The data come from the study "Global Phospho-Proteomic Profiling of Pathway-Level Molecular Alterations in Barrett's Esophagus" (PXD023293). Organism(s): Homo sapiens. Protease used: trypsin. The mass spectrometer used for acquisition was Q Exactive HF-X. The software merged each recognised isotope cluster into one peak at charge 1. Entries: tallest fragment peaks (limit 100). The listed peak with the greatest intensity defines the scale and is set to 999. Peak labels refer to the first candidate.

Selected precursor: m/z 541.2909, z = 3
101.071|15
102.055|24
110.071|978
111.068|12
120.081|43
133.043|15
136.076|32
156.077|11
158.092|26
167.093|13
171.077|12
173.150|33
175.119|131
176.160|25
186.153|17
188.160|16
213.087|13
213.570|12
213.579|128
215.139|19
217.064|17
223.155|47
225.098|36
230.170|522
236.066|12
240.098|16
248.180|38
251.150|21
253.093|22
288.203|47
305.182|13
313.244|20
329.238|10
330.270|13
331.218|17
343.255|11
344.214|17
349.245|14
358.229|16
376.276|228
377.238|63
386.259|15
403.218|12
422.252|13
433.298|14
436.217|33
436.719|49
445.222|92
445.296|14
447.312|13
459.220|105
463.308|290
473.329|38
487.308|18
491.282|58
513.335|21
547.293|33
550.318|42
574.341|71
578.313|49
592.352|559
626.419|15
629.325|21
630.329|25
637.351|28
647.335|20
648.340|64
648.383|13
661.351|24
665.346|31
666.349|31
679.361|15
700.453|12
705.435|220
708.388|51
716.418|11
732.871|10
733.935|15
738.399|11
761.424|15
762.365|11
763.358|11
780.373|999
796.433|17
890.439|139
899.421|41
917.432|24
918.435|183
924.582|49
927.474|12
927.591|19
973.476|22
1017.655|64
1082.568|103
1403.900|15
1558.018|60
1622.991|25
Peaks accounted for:
y1 +K[+229.1629]: 376.276
y2 +S: 463.308
y3 +E: 592.352
y4 +I: 705.435
b1 +[+229.1629]-F: 377.238
b2 +N: 491.282
b3 +S: 578.313
b4 +S: 665.346
b5 +D: 780.373
b6 +H: 917.432
b6++: 459.220
y2-H2O: 445.296
y2-H2O++: 223.155
y3-H2O: 574.341
y4-H2O++: 344.214
b4-H2O: 647.335
b5-H2O: 762.365
b6-H2O: 899.421
a1: 349.245
a3: 550.318
a4: 637.351
DH-CO internal: 225.098
HI internal: 251.150
DH internal: 253.093
immonium E: 102.055
immonium H: 110.071
immonium F: 120.081
cleaved tag: 230.170
Possible peptides:
* [+229.1629]-FNSSDHIESK[+229.1629] (secure)
Theoretical neutral mass: 1620.8513 Da; Error: -0.3 ppm; Share of listed intensity explained: 68%; Protein match: H/ACA ribonucleoprotein complex non-core subunit NAF1 (NAF1, Q96HR8); Organism: Homo sapiens; Measured neutral mass: 1620.851 Da; Residues whose order the peaks leave open: none